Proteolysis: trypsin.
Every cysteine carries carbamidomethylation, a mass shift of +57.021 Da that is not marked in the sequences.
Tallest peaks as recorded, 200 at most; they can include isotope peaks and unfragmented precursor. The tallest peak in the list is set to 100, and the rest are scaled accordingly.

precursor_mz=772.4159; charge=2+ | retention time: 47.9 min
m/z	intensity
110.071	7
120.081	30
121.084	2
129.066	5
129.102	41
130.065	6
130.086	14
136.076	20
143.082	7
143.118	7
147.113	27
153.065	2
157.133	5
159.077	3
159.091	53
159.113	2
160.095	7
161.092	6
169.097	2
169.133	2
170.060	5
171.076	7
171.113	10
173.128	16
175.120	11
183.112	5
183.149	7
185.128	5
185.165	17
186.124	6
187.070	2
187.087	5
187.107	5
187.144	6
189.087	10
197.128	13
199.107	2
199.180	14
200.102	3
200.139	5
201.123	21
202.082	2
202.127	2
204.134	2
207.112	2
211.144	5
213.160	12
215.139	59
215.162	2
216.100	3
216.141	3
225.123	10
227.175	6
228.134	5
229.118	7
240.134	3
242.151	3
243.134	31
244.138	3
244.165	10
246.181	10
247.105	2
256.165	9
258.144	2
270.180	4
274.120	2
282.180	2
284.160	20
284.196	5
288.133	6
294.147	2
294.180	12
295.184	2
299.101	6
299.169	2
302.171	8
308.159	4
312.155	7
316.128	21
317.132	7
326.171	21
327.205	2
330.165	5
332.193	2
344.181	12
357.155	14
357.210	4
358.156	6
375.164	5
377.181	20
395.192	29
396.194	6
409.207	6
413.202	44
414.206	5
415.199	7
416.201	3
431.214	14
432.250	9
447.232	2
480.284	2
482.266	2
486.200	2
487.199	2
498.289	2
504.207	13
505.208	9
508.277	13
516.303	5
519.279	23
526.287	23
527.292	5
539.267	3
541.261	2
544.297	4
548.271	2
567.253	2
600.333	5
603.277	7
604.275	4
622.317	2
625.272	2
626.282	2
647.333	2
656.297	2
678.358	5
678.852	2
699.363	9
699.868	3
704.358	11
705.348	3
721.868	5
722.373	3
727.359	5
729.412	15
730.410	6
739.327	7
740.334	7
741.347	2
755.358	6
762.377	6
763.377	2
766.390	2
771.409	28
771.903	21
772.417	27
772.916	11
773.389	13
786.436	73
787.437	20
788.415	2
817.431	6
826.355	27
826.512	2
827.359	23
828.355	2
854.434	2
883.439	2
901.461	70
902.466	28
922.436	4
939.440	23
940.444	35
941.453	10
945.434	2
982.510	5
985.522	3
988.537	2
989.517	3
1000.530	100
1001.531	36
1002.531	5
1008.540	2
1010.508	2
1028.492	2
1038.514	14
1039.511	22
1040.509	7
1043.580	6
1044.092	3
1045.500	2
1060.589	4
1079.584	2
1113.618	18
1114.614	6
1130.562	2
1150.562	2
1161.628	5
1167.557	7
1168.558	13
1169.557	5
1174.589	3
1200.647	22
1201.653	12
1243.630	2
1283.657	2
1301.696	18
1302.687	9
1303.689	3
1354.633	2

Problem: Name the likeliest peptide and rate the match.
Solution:
1. EITSIVDGPISGEVK (99%)

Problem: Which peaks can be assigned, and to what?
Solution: y10+ at 1000.53, y8+ at 786.44, y9+ at 901.46, a2+ at 215.14, b4-H2O+ at 413.20, y1-H2O+ at 129.10, y10+ M+1 at 1001.53, b2+ at 243.13, y9+ M+1 at 902.47, precursor++ at 772.42, y1+ at 147.11, b5-H2O+ at 526.29, y5+ at 519.28, y12+ at 1200.65, b3-H2O+ at 326.17, internal-SI at 201.12, internal-ITS-H2O at 284.16, y8+ M+1 at 787.44, y13+ at 1301.70, y11+ at 1113.62, internal-IV-CO at 185.17, internal-SI-CO at 173.13, y7+ at 729.41, b4+ at 431.21, y1-NH3+ at 130.09, internal-IV at 213.16, b3+ at 344.18, y12+ M+1 at 1201.65, precursor++ M+1 at 772.92, y2+ at 246.18, internal-TS at 189.09, b2-H2O+ at 225.12, y4+ at 432.25, internal-ITS at 302.17, internal-TS-H2O at 171.08, internal-EV at 229.12, internal-PI-CO at 183.15, y11+ M+1 at 1114.61, internal-TS-CO at 161.09, y7+ M+1 at 730.41, internal-SI-H2O at 183.11, b5-H2O+ M+1 at 527.29, y10+ M+2 at 1002.53, b4-H2O+ M+1 at 414.21, internal-PI at 211.14, a5+ at 516.30, b5+ at 544.30, y3-H2O+ at 357.21, internal-GE-CO at 159.08, b2+ M+1 at 244.14, internal-ISG-H2O at 240.13, a2+ M+1 at 216.14, internal-GE at 187.07, internal-SI M+1 at 202.13, internal-ISG at 258.14

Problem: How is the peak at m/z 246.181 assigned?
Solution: m/z 246.181 is labelled y2+, which refers to the last 2 residues (VK), charge 1+.

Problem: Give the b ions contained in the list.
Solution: b2, b3, b4 and b5.